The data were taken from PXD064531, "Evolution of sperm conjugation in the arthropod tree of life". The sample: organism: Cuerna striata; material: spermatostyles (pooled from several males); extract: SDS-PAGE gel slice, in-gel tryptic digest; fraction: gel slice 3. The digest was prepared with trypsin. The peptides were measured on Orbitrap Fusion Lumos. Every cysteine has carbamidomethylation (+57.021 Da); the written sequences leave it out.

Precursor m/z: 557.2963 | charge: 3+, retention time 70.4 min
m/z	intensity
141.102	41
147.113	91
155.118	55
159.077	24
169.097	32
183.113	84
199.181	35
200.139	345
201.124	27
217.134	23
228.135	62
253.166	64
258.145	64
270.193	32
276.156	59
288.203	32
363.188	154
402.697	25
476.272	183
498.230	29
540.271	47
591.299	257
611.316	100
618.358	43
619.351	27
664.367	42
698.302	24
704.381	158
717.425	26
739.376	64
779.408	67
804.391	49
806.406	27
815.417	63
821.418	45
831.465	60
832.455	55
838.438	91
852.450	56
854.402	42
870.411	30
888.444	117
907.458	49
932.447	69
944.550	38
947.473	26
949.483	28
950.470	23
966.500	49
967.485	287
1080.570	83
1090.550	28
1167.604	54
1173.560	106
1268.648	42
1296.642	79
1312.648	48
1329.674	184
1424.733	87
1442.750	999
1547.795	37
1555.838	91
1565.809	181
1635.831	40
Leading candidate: NLLRPEDQLDLSEK
Confidence: secure, 99%
Modified residues: none | Molecular formula: C71H120N20O26 | Monoisotopic mass: 1668.8683 Da | Precursor error: -0.7 ppm | Explained intensity: 62% | Residues whose order the peaks leave open: P5-E6
Matched peaks: 147.113 y1, 183.113 internal-LS-H2O, 200.139 a2, 201.124 internal-LS, 228.135 b2, 258.145 y2-H2O, 270.193 internal-LR, 276.156 y2, 363.188 y3, 476.272 y4, 498.230 internal-RPED, 591.299 y5, 698.302 internal-PEDQLD, 704.381 y6, 815.417 y7-NH3, 821.418 b7-NH3, 832.455 y7, 838.438 b7, 947.473 y8, 949.483 b8-NH3, 966.500 b8, 1173.560 y10, 1312.648 y11-NH3, 1329.674 y11, 1424.733 y12-H2O, 1442.750 y12, 1555.838 y13